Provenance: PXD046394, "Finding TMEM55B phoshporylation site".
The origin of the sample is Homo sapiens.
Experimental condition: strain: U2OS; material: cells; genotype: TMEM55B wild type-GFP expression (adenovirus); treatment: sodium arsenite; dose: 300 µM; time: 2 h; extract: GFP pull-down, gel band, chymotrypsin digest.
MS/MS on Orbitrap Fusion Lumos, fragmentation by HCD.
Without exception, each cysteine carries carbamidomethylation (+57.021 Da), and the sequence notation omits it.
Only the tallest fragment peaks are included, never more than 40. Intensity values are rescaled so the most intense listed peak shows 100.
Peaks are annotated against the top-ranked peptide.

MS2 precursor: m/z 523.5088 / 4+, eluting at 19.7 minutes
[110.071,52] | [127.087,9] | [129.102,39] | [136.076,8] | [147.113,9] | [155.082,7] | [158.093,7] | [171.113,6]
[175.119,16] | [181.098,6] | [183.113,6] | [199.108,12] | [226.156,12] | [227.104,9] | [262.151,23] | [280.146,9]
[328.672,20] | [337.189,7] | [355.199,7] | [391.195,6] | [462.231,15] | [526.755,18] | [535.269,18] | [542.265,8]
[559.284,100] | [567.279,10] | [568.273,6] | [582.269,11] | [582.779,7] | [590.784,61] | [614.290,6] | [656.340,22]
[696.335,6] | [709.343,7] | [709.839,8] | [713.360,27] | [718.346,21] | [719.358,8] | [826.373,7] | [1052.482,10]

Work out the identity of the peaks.
y5 at 559.284, b10(2+) at 590.784, y7 at 713.360, y2 at 262.151, y6 at 656.340, b13(2+) at 718.346, y6(2+) at 328.672, b9(2+) at 526.755, y1 at 175.119, y4 at 462.231, int. PT at 199.108, b2 at 226.156, b10-NH3(2+) at 582.269, b5 at 567.279, y5(2+) at 280.146, int. GP-CO at 127.087, int. PE at 227.104, b13-NH3(2+) at 709.839, b13-H2O(2+) at 709.343, y1-NH3 at 158.093, int. GP at 155.082, b3 at 355.199, b3-H2O at 337.189, int. PT-H2O at 181.098, int. PT-CO at 171.113, y7-NH3 at 696.335, y3 at 391.195

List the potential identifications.
- KPEPDAREEQPTGPPAESR (confidence 0.99)

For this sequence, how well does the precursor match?
Against the calculated m/z of 523.5080, the error is +1.5 ppm.